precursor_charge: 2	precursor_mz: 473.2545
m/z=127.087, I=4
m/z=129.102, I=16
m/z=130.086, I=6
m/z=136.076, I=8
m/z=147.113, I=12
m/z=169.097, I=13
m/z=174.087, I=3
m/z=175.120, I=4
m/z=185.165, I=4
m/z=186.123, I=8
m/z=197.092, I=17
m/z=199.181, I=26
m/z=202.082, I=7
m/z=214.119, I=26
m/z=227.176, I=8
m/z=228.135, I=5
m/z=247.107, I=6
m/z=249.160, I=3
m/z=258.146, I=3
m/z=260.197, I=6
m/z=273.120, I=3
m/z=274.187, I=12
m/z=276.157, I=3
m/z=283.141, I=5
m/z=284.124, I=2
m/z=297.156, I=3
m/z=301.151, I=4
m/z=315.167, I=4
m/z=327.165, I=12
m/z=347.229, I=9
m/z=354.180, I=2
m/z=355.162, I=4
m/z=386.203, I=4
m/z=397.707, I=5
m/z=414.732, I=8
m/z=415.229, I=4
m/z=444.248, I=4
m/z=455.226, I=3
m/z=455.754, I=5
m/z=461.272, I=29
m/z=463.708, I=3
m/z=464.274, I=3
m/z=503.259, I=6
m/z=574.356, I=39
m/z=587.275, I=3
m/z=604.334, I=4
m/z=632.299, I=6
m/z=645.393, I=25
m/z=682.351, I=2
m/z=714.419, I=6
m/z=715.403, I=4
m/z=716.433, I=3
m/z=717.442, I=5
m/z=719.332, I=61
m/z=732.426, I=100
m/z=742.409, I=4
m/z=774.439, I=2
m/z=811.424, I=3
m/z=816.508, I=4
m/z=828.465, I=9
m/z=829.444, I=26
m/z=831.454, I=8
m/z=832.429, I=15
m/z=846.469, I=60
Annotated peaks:
175.12: y1 +R
274.19: y2 +V
503.26: y4 +ND
632.30: y5 +E
719.33: y6 +S
227.18: b2 +LL
199.18: a2
Suggested sequence: LLSENDVR, near certain
PTMs: none
Chemical formula: C39H68N12O15
Precursor error: +1.8 ppm
Intensity explained: 17%
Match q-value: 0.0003
Measured neutral mass: 944.494 Da
Another precursor seems to contribute: VNSAINSLK [z=2] - y1 147.11, b2 214.12, y2 260.20, b3 301.15, y3 347.23, y4 461.27, y5 574.36, y6 645.39, y7 732.43, y8 846.47

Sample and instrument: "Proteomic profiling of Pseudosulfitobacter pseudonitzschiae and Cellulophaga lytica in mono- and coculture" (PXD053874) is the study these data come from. Species in the dataset: Cellulophaga lytica and Pseudosulfitobacter pseudonitzschiae. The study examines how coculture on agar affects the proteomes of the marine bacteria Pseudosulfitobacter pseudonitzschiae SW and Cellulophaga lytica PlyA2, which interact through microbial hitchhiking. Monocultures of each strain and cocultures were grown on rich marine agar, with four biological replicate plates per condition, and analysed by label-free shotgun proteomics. Experimental condition: material: cells from agar colonies; medium: RMAR agar (1.2% agar). The digest was prepared with trypsin. Mass spectrometer: Orbitrap Exploris 480. Fragmentation method: HCD.